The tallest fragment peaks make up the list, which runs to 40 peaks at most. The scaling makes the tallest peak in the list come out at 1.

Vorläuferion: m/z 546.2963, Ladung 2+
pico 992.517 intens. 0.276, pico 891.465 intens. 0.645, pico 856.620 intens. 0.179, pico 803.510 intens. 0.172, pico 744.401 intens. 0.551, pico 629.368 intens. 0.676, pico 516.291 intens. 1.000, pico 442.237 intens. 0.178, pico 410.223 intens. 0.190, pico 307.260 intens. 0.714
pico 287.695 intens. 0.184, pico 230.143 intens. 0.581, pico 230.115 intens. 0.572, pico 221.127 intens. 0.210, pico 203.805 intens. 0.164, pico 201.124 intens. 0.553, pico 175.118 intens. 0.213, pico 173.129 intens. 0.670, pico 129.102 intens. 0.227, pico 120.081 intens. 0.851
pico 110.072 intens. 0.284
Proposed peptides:
1. VTFDIGIGNR, probability 0.99
Elemental formula: C48H78N14O15; Calculated mass: 1090.5771 Da; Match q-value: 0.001; Species: Ixodes ricinus
Assigned peaks: 175.118: y1; 516.291: y5; 629.368: y6; 744.401: y7; 891.465: y8; 992.517: y9; 201.124: b2; 442.237: y4-NH3; 173.129: a2; 120.081: Imm-F

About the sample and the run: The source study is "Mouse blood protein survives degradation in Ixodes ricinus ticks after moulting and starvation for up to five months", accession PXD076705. The sample is from Ixodes ricinus. Sample details: material: whole tick protein extract (pooled ticks). The proteins were cleaved with trypsin. Measured on Q Exactive HF (HCD).